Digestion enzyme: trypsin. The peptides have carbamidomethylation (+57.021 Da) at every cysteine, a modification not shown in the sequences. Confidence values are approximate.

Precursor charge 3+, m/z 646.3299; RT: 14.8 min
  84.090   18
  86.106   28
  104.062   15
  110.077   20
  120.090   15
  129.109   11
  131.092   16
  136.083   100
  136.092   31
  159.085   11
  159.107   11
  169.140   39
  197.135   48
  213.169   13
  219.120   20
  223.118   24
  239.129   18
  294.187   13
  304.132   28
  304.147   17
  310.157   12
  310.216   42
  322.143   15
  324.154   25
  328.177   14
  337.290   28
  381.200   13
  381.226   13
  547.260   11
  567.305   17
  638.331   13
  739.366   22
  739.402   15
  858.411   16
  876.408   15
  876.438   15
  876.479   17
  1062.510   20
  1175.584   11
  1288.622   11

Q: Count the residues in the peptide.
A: 16 residues.

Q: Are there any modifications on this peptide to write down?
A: No, there is none to report.

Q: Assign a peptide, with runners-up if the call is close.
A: ASYMPVLLWHTAWSFK
Confidence in the match: 99%

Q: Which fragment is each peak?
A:
mz,ion
294.19,y2
381.23,y3
567.31,y4
638.33,y5
739.37,y6
876.44,y7
1062.51,y8
1175.58,y9
322.14,b3
858.41,y7-H2O
304.13,b3-H2O
310.16,internal-HTA
310.22,internal-PVL

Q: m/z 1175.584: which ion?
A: m/z 1175.584 is y9: the last 9 residues (LWHTAWSFK), charge 1+.

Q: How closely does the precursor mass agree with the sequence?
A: That is an error of -1.4 ppm, since the calculated m/z is 646.3308.

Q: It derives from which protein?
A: Tetratricopeptide repeat protein (AA977_05175, A0A1A9HFL1, Helicobacter pylori), residues 291 to 306; it is shared, with other genes numbering 35.